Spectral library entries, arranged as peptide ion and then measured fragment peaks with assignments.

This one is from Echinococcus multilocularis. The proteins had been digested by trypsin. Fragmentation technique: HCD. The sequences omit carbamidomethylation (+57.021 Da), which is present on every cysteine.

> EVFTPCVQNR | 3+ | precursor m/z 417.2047
BEGIN PEAKS
773.376;21 [y6],
720.387;8,
719.395;40,
677.312;9,
676.319;35 [y5],
646.359;23,
645.350;8,
632.374;28,
618.344;29,
533.275;34,
532.273;24,
519.269;20,
516.289;52 [y4],
477.232;8 [b4],
460.211;11,
459.222;22 [b4-H2O],
441.208;10,
434.207;8,
433.203;8,
432.252;9,
400.194;37 [y3-NH3],
399.212;17 [y3-H2O],
387.187;23 [y6^2],
382.179;12,
358.175;17 [b3-H2O],
304.161;19,
302.642;23,
289.162;22 [y2],
272.173;25,
272.134;15 [y2-NH3],
260.195;8,
258.091;26,
255.146;12,
249.122;16,
247.109;14,
230.096;16,
229.116;13 [b2],
221.129;25,
215.137;10,
201.124;41 [a2],
187.144;19,
185.163;8,
183.113;50,
176.107;17,
175.119;75 [y1],
173.129;54,
170.060;24,
159.091;29,
158.091;15 [y1-NH3],
157.134;15,
147.113;17,
142.122;11,
136.076;20,
133.043;29 [immonium C(cam)],
132.080;10,
130.087;16,
129.102;29,
120.081;100 [immonium F],
116.017;20,
115.087;29,
112.087;8 [immonium R-NH3],
110.072;20,
101.071;8 [immonium Q],
87.100;14
END PEAKS
P(correct): 0.99